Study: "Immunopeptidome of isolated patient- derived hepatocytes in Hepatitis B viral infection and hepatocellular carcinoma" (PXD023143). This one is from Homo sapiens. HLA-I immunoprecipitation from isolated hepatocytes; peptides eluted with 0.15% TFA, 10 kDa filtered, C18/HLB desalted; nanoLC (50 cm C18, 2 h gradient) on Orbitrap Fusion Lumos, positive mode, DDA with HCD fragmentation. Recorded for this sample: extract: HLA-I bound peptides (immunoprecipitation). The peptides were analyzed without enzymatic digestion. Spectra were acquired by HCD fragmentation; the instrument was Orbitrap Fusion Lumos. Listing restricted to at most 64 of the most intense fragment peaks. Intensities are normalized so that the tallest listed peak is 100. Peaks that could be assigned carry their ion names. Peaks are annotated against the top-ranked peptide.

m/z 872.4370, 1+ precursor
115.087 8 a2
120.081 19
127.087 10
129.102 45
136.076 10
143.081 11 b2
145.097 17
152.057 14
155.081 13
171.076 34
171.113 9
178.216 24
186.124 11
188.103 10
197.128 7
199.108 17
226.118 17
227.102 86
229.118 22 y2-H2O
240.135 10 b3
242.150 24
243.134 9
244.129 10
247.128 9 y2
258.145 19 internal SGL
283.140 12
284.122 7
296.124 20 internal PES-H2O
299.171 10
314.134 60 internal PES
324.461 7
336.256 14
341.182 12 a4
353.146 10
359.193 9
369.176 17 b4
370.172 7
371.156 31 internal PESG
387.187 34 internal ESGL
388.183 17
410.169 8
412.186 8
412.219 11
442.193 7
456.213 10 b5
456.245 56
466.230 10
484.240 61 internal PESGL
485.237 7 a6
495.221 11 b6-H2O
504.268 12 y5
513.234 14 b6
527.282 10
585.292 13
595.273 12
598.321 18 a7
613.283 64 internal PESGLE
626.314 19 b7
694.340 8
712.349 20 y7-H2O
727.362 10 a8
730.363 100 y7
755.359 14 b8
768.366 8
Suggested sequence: AAPESGLEV [0.99]
Mods: none | Formula: C37H61N9O15 | Theoretical neutral mass: 871.4287 Da | Mass error: +1.2 ppm | Taxon: Homo sapiens | Residues the ladder does not order: none